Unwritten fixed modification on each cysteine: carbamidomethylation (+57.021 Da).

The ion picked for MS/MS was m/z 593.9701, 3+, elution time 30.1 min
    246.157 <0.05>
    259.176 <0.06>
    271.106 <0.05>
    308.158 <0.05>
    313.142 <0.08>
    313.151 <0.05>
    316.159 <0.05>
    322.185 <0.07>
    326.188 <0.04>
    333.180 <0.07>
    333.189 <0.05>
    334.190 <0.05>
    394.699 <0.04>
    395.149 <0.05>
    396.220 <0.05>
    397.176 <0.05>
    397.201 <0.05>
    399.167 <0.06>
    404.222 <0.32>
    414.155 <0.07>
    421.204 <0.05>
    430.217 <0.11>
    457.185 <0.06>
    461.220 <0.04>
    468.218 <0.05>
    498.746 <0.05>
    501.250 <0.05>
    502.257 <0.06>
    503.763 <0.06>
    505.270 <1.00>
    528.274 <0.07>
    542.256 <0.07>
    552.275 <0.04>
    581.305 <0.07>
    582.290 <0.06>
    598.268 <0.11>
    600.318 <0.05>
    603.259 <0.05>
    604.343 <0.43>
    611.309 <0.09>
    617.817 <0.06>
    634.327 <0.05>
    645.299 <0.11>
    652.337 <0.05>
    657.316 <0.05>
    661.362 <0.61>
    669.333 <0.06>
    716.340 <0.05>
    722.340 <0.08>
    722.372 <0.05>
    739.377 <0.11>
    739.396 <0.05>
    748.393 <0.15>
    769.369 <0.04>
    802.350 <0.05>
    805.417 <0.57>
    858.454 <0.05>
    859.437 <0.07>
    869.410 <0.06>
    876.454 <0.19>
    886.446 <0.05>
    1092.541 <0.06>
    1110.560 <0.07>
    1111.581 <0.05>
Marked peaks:
246.16 → y2
333.19 → y3
404.22 → y4
505.27 → y5
604.34 → y6
661.36 → y7
748.39 → y8
805.42 → y9
876.45 → y10
1110.56 → y12
528.27 → b6
316.16 → y3-NH3
322.19 → y7-H2O(2+)
394.70 → y9-NH3(2+)
858.45 → y10-H2O
859.44 → y10-NH3
430.22 → y10-NH3(2+)
1092.54 → y12-H2O
617.82 → y14-H2O(2+)
396.22 → b5-H2O
581.31 → b7-H2O
582.29 → b7-NH3
652.34 → b8-H2O
739.38 → b9-H2O
886.45 → b10-H2O
Candidate: GALTANAASFAGSGVTASAR
Match probability: 0.99
Runners-up: nothing close
PTMs: none; Formula: C74H122N24O27; Matched intensity: 66%; Protein match: Autotransporter protein (CCNA_00290, A0A0H3C5K7); Order not shown by the fragments: G1-N6, S9-F10, A19-R20

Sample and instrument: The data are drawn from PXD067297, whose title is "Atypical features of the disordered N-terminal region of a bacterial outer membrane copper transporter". The sample was obtained from Caulobacter vibrioides NA1000. The sample: strain: NA1000; medium: PYE. Protease used: trypsin. The mass spectrometer was timsTOF Pro.